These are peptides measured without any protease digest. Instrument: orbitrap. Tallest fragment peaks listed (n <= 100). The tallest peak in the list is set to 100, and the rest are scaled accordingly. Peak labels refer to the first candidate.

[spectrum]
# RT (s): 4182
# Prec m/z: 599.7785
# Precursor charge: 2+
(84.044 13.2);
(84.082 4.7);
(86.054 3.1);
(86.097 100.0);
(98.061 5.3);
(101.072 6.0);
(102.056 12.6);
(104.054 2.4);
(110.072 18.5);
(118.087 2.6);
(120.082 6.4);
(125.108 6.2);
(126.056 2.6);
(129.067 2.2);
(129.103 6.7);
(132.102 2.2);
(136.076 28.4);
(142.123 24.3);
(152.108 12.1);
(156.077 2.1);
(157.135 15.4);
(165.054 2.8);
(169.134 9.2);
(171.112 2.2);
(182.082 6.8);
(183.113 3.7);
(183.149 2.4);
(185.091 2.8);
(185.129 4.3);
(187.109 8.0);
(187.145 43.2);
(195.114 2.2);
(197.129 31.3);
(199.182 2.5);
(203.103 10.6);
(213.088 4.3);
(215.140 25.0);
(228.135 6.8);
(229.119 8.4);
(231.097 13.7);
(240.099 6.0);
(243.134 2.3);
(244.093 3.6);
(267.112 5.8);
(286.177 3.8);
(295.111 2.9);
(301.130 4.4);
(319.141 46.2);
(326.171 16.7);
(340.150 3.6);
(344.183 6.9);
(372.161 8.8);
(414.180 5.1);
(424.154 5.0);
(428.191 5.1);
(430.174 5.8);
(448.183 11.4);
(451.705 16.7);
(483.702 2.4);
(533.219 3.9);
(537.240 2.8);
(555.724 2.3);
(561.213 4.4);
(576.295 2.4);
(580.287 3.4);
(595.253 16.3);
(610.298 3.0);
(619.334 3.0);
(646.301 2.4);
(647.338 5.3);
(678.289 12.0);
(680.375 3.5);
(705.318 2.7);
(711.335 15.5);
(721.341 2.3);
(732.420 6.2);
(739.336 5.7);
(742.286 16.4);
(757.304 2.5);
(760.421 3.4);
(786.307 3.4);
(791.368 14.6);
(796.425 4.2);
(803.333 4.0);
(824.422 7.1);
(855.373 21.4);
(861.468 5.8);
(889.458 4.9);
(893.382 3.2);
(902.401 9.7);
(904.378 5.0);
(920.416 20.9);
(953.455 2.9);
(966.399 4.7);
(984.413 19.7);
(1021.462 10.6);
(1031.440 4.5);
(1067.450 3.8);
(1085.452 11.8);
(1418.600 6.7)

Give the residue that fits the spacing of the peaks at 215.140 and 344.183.
With a residue mass of 129.043, glutamate (E) matches the gap of 129.043.

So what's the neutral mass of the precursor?
The calculation (m/z − 1.00728) × 2 returns 1197.542 Da.

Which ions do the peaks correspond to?
y1 (182.08), y2 (319.14), y3 (448.18), y4 (595.25), y5 (742.29), y6 (855.37), y6++ (428.19), y7 (984.41), b2 (215.14), b3 (344.18), y2-H2O (301.13), y3-H2O (430.17), y5-CH4SO (678.29), y7-CH4SO (920.42), y7-H2O (966.40), y7-H2O++ (483.70), y8-CH4SO (1021.46), y8-H2O (1067.45), b2-H2O (197.13), b3-H2O (326.17), a2 (187.15), int TE-CO (203.10), int TE-H2O (213.09), int TE (231.10), int EL (243.13), int EH (267.11), int M[Oxidation]F (295.11), int FEH (414.18), int M[Oxidation]FE (424.15), int ELM[Oxidation]F (537.24), int M[Oxidation]FEH (561.21), Imm-E-H2O (84.04), Imm-L/I (86.10), Imm-E (102.06), Imm-M (104.05), Imm-H (110.07), Imm-F (120.08), Imm-Y (136.08)

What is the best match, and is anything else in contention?
LTELM[Oxidation]FEHY
Confidence in the match: 99%

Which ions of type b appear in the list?
b2 and b3.